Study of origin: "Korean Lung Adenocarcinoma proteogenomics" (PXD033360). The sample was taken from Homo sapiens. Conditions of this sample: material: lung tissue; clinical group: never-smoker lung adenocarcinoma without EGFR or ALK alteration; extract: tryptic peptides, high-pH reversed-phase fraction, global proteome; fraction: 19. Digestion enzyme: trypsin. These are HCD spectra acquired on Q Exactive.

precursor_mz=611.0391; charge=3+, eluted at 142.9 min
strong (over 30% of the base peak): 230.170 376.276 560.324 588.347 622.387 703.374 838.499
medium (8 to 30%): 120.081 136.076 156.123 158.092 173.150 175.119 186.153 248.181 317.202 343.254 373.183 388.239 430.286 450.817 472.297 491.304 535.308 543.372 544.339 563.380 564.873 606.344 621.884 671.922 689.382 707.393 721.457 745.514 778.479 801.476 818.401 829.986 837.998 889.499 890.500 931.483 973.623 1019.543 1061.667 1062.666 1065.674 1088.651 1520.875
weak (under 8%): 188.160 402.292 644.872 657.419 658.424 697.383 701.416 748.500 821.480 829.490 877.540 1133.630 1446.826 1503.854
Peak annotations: 230.17: whole tag | 622.39: b_7 2+ | 588.35: y_5 | 703.37: y_6 | 175.12: y_1 | 564.87: b_6 2+ | 671.92: b_8 2+ | 317.20: b_1 | 450.82: b_4 2+ | 430.29: b_2 | 818.40: y_7 | 721.46: b_9 2+ | 931.48: y_8 | 158.09: y_1-NH3 | 778.48: b_10 2+ | 373.18: y_3-NH3 | 543.37: b_3 | 402.29: a_2 | 701.42: y_10 2+ | 644.87: y_9 2+
Suggested sequence: (tmt)-SILK(tmt)IDDVVNTR
Estimated confidence: 99%
Calculated mass: 1830.0980 Da; Precursor mass error: -1.4 ppm; Intensity explained: 42%; From protein: T-complex protein 1 subunit delta (CCT4, P50991); Organism: Homo sapiens; Observed mass: 1830.095 Da; Residues the ladder does not order: none